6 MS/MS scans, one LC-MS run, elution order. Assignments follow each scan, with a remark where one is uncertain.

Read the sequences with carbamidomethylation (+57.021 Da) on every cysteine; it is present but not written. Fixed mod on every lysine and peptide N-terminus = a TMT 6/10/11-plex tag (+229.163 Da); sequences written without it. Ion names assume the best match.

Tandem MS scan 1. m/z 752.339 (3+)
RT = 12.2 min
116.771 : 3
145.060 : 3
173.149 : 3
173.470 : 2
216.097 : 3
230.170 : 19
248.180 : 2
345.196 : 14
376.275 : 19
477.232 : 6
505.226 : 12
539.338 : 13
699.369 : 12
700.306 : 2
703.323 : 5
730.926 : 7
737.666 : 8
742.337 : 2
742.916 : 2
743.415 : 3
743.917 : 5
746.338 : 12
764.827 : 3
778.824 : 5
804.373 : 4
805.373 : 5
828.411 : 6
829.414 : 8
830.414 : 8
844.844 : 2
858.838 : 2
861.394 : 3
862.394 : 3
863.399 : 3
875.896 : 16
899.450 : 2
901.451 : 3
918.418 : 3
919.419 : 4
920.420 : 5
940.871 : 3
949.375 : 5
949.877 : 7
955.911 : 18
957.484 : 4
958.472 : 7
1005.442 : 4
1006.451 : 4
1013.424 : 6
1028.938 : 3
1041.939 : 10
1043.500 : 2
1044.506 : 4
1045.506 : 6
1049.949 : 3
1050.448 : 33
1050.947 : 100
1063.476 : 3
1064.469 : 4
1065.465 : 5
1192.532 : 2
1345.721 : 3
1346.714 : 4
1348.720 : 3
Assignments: no assignments
Putative peptide: unassigned

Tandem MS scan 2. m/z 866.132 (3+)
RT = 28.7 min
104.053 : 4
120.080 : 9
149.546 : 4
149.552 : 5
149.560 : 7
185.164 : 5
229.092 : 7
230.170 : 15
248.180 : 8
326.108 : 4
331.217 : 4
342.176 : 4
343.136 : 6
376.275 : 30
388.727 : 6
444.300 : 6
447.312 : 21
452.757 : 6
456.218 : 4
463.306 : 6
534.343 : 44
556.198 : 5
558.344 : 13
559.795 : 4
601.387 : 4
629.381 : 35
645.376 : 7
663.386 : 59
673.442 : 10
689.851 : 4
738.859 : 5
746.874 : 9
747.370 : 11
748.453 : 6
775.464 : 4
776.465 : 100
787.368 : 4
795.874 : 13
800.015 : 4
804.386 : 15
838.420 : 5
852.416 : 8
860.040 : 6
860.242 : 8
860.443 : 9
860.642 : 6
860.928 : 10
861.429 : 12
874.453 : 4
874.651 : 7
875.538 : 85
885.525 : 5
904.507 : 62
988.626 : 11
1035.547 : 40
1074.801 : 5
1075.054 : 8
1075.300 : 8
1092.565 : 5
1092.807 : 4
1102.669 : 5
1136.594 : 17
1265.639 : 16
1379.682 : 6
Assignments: {"376.275": "y1", "447.312": "y2", "534.343": "y3", "663.386": "y4", "875.538": "y6", "988.626": "y7", "1102.669": "y8", "331.217": "b1", "444.300": "b2", "558.344": "b3", "629.381": "b4", "904.507": "b6", "1035.547": "b7", "1136.594": "b8", "1265.639": "b9", "1379.682": "b10", "645.376": "y4-18", "601.387": "a4", "229.092": "int. NN", "342.176": "int. NNI", "343.136": "int. NNN", "456.218": "int. NNNI", "104.053": "imm(M)", "120.080": "imm(F)", "230.170": "tag ion"}
Putative peptide: TLNAFQMTENNNIVIESAK via the M+1 peak
Match confidence: confident, 99%
PTMs: only the fixed ones
Monoisotopic mass: 2594.3780 Da
Intensity explained: 59%
Backbone bonds with an ion: 16 of 18
Organism: Chaetomium thermophilum

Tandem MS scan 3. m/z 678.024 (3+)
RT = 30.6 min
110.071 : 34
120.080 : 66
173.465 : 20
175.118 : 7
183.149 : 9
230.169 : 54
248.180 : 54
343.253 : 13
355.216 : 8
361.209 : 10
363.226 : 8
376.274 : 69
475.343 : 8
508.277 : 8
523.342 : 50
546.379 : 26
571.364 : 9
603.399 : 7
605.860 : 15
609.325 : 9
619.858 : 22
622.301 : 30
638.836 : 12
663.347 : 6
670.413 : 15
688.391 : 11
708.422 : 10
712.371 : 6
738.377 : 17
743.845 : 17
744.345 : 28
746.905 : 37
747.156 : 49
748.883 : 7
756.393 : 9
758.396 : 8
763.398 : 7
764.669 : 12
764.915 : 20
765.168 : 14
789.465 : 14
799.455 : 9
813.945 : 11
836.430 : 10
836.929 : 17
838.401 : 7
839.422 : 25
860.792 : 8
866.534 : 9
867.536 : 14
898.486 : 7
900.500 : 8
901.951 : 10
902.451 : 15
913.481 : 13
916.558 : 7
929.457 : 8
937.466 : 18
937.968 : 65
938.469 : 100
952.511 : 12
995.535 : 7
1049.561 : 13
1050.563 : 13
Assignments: {"376.274": "y1", "475.343": "y2", "546.379": "y3", "789.465": "y5", "638.836": "y10(2+)", "712.371": "y11(2+)", "836.430": "y13(2+)", "361.209": "b1", "508.277": "b2", "609.325": "b3", "756.393": "b4", "738.377": "b4-18", "120.080": "imm(F)", "230.169": "tag ion", "836.929": "y13(2+)+i"}
Putative peptide: MFTFPGPVDQDAVK + a sodium ion in place of a proton (+21.982 Da) (site open)
Match confidence: probable, 90%
Organism: Chaetomium thermophilum

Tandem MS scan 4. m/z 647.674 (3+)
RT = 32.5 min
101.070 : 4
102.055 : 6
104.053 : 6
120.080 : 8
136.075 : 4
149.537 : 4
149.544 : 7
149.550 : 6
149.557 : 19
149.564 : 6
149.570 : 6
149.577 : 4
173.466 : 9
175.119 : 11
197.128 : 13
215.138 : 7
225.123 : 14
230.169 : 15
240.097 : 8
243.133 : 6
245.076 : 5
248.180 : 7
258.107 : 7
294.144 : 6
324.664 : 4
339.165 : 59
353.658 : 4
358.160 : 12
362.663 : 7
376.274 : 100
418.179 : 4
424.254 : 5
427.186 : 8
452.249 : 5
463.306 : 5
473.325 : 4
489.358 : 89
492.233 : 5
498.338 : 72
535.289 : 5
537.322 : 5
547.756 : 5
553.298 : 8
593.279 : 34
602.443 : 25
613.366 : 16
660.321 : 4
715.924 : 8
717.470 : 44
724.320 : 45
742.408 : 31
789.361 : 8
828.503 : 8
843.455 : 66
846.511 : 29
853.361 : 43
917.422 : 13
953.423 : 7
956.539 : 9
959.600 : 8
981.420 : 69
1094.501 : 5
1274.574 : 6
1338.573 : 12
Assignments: {"376.274": "y1", "489.358": "y2", "602.443": "y3", "717.470": "y4", "846.511": "y5", "959.600": "y6", "492.233": "b2", "593.279": "b3", "724.320": "b4", "853.361": "b5", "981.420": "b6", "1094.501": "b7", "1338.573": "b9", "828.503": "y5-18", "660.321": "b4-64", "789.361": "b5-64", "917.422": "b6-64", "1274.574": "b9-64", "953.423": "a6", "215.138": "int. LE-28", "225.123": "int. LE-18", "240.097": "int. EQ-18", "243.133": "int. LE", "245.076": "int. ED", "258.107": "int. EQ", "358.160": "int. LED", "101.070": "imm(Q)", "102.055": "imm(E)", "104.053": "imm(M)", "230.169": "tag ion"}
Putative peptide: DM[Oxidation]TMEQLEDLIK via the M+1 peak
Match confidence: confident, 99%
PTMs: oxidation on M2
Monoisotopic mass: 1939.0048 Da
Intensity explained: 59%
Backbone bonds with an ion: 10 of 11
Organism: Chaetomium thermophilum

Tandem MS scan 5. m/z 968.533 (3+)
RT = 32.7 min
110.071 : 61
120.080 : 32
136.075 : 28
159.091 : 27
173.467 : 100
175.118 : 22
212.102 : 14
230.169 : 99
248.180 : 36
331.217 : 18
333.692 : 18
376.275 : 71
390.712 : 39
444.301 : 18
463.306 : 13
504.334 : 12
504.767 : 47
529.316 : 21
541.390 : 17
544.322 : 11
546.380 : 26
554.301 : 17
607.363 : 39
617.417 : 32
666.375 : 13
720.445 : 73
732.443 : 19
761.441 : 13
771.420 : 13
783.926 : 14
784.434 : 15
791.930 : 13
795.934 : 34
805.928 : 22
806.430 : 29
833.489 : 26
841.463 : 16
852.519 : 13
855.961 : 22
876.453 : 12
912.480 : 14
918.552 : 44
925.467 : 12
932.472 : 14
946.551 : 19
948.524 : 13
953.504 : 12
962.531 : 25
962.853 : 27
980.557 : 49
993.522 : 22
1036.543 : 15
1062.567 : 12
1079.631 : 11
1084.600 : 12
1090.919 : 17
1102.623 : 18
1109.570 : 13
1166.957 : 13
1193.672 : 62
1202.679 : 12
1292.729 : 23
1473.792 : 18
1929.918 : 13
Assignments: {"376.275": "y1", "546.380": "y3", "617.417": "y4", "732.443": "y5", "833.489": "y6", "980.557": "y7", "1079.631": "y8", "1193.672": "y9", "1292.729": "y10", "331.217": "b1", "444.301": "b2", "607.363": "b3", "720.445": "b4", "918.552": "b6", "1102.623": "b8", "1473.792": "b11", "805.928": "b12(2+)", "912.480": "b14(2+)", "953.504": "b15-17(2+)", "962.531": "prec-17(3+)", "110.071": "imm(H)", "120.080": "imm(F)", "136.075": "imm(Y)", "159.091": "imm(W)", "230.169": "tag ion", "806.430": "b12(2+)+i"}
Putative peptide: TIYIPTPSWANHVNVFTDAGLK via the M+1 peak
Match confidence: confident, 99%
PTMs: only the fixed ones
Monoisotopic mass: 2901.5795 Da
Intensity explained: 54%
Backbone bonds with an ion: 16 of 21
Organism: Chaetomium thermophilum

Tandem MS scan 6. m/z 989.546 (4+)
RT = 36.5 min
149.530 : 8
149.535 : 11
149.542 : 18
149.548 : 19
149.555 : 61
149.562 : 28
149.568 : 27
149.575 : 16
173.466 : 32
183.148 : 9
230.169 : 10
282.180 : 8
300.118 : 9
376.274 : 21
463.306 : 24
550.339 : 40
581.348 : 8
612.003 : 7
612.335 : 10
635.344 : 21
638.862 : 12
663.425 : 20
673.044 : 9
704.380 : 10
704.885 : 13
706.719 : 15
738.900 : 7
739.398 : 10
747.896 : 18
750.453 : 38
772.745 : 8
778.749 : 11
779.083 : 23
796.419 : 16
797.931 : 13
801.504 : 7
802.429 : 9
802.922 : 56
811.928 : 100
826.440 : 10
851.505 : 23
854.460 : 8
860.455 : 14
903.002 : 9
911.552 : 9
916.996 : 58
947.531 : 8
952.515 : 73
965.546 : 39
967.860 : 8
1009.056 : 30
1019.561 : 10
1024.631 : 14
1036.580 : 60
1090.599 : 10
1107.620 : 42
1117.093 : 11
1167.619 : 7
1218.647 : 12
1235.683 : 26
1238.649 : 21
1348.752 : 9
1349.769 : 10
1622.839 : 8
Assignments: {"376.274": "y1", "463.306": "y2", "550.339": "y3", "663.425": "y4", "750.453": "y5", "851.505": "y6", "965.546": "y7", "1036.580": "y8", "1107.620": "y9", "1235.683": "y10", "1348.752": "y11", "911.552": "b8", "1024.631": "b9", "581.348": "b10(2+)", "638.862": "b11(2+)", "704.380": "b12(2+)", "747.896": "b13(2+)", "1622.839": "b14", "811.928": "b14(2+)", "947.531": "y7-18", "1019.561": "y8-17", "1218.647": "y10-17", "952.515": "y17-17(2+)", "1009.056": "y18-17(2+)", "738.900": "b13-18(2+)", "802.922": "b14-18(2+)", "230.169": "tag ion", "704.885": "b12(2+)+i", "739.398": "b13-18(2+)+i"}
Putative peptide: AAAAAVQVLHDMSQP[Oxidation]IALTDTAALLQAANTSLSSK via the M+2 peak
Match confidence: probable, 85%
Other possibilities: something else (unlikely, 15%)
PTMs: oxidation on P15
Monoisotopic mass: 3952.1345 Da
Intensity explained: 57%
Backbone bonds with an ion: 18 of 34
Organism: Chaetomium thermophilum

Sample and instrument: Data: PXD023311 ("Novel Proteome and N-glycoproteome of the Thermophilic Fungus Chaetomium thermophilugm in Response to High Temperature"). In terms of species, the sample is from Thermochaetoides thermophila. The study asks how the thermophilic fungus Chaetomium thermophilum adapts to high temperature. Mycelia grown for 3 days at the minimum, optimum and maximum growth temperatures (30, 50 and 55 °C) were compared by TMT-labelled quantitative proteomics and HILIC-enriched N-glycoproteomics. Sample conditions: strain: CGMCC 3.17990; material: mycelium; medium: CCM medium; time: 3 days growth; temperature: 30, 50 and 55 °C mixed in one TMT set; fraction: 7. The protease used was trypsin. Instrument: Q Exactive Plus, HCD.